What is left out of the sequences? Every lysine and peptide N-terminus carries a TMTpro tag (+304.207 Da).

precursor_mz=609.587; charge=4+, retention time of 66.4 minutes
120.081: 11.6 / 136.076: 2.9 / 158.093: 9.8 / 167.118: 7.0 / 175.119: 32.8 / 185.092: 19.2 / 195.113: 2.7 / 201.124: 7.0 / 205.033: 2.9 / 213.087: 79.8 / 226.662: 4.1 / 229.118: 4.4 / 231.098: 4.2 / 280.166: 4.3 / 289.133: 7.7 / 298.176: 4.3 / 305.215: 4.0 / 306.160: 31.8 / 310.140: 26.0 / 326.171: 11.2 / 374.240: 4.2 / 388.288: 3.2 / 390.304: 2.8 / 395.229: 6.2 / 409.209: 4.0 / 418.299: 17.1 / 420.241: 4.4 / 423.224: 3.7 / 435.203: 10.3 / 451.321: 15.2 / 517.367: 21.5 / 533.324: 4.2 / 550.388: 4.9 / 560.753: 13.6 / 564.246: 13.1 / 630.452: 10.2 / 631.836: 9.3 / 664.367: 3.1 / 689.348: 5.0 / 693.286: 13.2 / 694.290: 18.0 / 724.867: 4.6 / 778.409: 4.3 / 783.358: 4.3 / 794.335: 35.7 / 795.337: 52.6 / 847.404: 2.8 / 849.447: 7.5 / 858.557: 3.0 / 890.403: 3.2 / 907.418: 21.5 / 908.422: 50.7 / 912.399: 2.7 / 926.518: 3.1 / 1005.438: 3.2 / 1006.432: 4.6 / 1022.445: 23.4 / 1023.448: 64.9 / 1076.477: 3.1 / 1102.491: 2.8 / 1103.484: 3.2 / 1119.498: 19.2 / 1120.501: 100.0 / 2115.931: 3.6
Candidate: IVILDEADSMTSAAQAALRR (confidence 90%)
Modified residues: only the fixed ones; Calculated mass: 2434.3174 Da; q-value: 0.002; From protein: Replication factor C subunit 4 (RFC4, P35249); Organism: Homo sapiens
Ion assignments:
120.081: 11.6 <?> / 136.076: 2.9 <?> / 158.093: 9.8 <y1-NH3> / 167.118: 7.0 <?> / 175.119: 32.8 <y1> / 185.092: 19.2 <?> / 195.113: 2.7 <?> / 201.124: 7.0 <?> / 205.033: 2.9 <?> / 213.087: 79.8 <?> / 226.662: 4.1 <?> / 229.118: 4.4 <?> / 231.098: 4.2 <?> / 280.166: 4.3 <?> / 289.133: 7.7 <?> / 298.176: 4.3 <?> / 305.215: 4.0 <intact tag> / 306.160: 31.8 <?> / 310.140: 26.0 <?> / 326.171: 11.2 <?> / 374.240: 4.2 <?> / 388.288: 3.2 <?> / 390.304: 2.8 <a1> / 395.229: 6.2 <?> / 409.209: 4.0 <?> / 418.299: 17.1 <b1> / 420.241: 4.4 <?> / 423.224: 3.7 <?> / 435.203: 10.3 <?> / 451.321: 15.2 <?> / 517.367: 21.5 <b2> / 533.324: 4.2 <?> / 550.388: 4.9 <?> / 560.753: 13.6 <?> / 564.246: 13.1 <?> / 630.452: 10.2 <b3> / 631.836: 9.3 <y12++> / 664.367: 3.1 <?> / 689.348: 5.0 <y13++> / 693.286: 13.2 <?> / 694.290: 18.0 <?> / 724.867: 4.6 <y14++> / 778.409: 4.3 <?> / 783.358: 4.3 <?> / 794.335: 35.7 <?> / 795.337: 52.6 <?> / 847.404: 2.8 <?> / 849.447: 7.5 <?> / 858.557: 3.0 <b5> / 890.403: 3.2 <?> / 907.418: 21.5 <?> / 908.422: 50.7 <?> / 912.399: 2.7 <?> / 926.518: 3.1 <y9-NH3> / 1005.438: 3.2 <?> / 1006.432: 4.6 <?> / 1022.445: 23.4 <?> / 1023.448: 64.9 <?> / 1076.477: 3.1 <?> / 1102.491: 2.8 <?> / 1103.484: 3.2 <?> / 1119.498: 19.2 <?> / 1120.501: 100.0 <?> / 2115.931: 3.6 <?>

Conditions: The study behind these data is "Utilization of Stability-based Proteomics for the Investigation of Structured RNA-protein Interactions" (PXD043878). Species: Homo sapiens. Sample conditions: strain: LNCaP; material: nuclear lysate. Proteins were digested with trypsin. Instrument: Orbitrap Exploris 480, HCD.